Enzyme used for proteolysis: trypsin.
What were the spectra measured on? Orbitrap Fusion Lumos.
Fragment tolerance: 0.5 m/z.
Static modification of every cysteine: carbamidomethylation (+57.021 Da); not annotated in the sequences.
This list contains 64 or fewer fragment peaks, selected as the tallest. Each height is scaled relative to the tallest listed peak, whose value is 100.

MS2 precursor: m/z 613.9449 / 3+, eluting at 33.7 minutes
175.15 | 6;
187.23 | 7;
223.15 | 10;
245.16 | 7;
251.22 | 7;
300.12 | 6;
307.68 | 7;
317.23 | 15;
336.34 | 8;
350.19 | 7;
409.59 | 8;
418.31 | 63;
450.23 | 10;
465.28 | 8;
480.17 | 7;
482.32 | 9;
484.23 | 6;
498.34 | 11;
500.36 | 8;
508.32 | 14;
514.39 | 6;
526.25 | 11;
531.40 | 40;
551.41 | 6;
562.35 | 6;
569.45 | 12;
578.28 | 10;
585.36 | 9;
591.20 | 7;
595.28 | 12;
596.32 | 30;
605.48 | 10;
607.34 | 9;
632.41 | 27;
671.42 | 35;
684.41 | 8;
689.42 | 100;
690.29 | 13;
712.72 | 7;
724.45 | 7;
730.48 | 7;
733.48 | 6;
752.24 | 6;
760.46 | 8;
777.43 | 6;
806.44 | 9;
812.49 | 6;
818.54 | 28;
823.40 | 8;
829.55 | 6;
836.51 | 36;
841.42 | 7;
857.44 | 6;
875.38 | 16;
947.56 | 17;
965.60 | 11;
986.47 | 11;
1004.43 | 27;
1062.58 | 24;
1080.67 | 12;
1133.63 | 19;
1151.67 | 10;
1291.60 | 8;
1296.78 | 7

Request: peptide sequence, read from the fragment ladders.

The precursor has m/z 613.9449 and charge 3+, which gives a neutral mass of 1838.813 Da.

The y series is read from the C-terminus and starts from water plus a proton (19.018):
y1 175.15: +156.13 = R
y3 317.23: +142.08 = possibly A + A
y4 418.31: +101.08 = T
y5 531.40: +113.09 = L/I
y6 632.41: +101.01 = T
y7 689.42: +57.01 = G
y8 836.51: +147.09 = F
y9 965.60: +129.09 = E
y10 1080.67: +115.07 = D
y11 1151.67: +71.00 = A
Interval from the last y ion to the full peptide (MH+): 688.15 = a gap (residues unknown)

b ladder from the N-terminus, baseline proton = 1.007:
b2 251.22: +250.21 = tentatively H + L/I, or S + Y, order unknown
b 526.25: +275.03 = tentatively C(+57.02) + D, or F + K/Q, or K/Q + M(+15.99), order unknown
b 760.46: +234.21 = tentatively A + Y, or F + S, or H + P, or M(+15.99) + S, order unknown
b 875.38: +114.92 = D
b 1004.43: +129.05 = E

b 526.25 plus y 1151.67 differs from the neutral mass plus two protons by 162.91 = Y

What the steps support is [250.21 Da][275.03 Da]YADEFGTLT[142.08 Da]R; they leave the rest open. Any L could be I.

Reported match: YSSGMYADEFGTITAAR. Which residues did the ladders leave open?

250.21 Da is YS, whose residues add up to 250.095.
275.03 Da is SGM, whose residues add up to 275.094.
142.08 Da is AA, whose residues add up to 142.074.
Whole peptide: calculated 1838.815 Da, measured 1838.813.

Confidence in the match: 0.99
Peak assignments:
y1: 175.15
y3: 317.23
y4: 418.31
y5: 531.40
y6: 632.41
y7: 689.42
y8: 836.51
y9: 965.60
y10: 1080.67
y11: 1151.67
b2: 251.22
b5: 526.25
b7: 760.46
b8: 875.38
b9: 1004.43
y5-NH3: 514.39
y8-H2O: 818.54
y9-H2O: 947.56
y10-H2O: 1062.58
y12-H2O: 1296.78
b5-H2O: 508.32
b8-H2O: 857.44
b9-H2O: 986.47
b12-H2O: 1291.60
a2: 223.15
y7-H2O or b6-H2O: 671.42
y7 isotope: 690.29